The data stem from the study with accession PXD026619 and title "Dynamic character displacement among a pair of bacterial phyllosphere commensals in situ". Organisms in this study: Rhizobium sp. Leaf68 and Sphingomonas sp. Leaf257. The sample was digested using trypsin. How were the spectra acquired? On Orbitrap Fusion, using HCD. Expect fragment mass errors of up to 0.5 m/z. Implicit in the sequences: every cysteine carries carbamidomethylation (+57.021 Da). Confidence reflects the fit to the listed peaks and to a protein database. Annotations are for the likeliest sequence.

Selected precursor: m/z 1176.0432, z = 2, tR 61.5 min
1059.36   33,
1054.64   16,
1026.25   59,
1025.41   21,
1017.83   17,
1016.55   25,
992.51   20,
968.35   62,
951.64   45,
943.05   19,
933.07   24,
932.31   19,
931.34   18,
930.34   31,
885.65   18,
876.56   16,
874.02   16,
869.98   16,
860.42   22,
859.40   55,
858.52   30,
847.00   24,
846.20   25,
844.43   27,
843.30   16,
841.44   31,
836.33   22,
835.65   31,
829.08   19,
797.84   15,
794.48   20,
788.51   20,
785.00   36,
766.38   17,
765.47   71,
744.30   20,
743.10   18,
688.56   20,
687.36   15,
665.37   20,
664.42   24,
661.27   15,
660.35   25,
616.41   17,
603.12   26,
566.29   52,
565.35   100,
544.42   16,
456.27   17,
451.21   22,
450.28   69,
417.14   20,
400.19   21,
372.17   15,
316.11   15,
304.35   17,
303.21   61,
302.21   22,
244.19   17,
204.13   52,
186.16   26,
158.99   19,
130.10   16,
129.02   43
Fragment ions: y1-H2O (129.02), y2-H2O (186.16), y2 (204.13), b2 (302.21), y3 (303.21), b3 (417.14), y4 (450.28), y4 iso1 (451.21), y5 (565.35), b6 (660.35), y6 (664.42), y7 (765.47), y7 iso1 (766.38), b8-H2O (841.44), b8 (859.40), b8 iso1 (860.42), b9 (930.34), b9 iso1 (931.34), b18^2 (951.64), y19^2 (968.35), y9 (992.51), b10 (1059.36)
Peptide call: WDDAGDKAAEQGDQVTVDFVGK (0.99)
Formula: C101H151N27O38; Calculated mass: 2350.0713 Da; Matched intensity: 49%; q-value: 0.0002; Measured neutral mass: 2350.072 Da; Order not fixed by the main ion series: W1-D2, A4-D6, K7-A8, Q11-D13, Q14-V15, G21-K22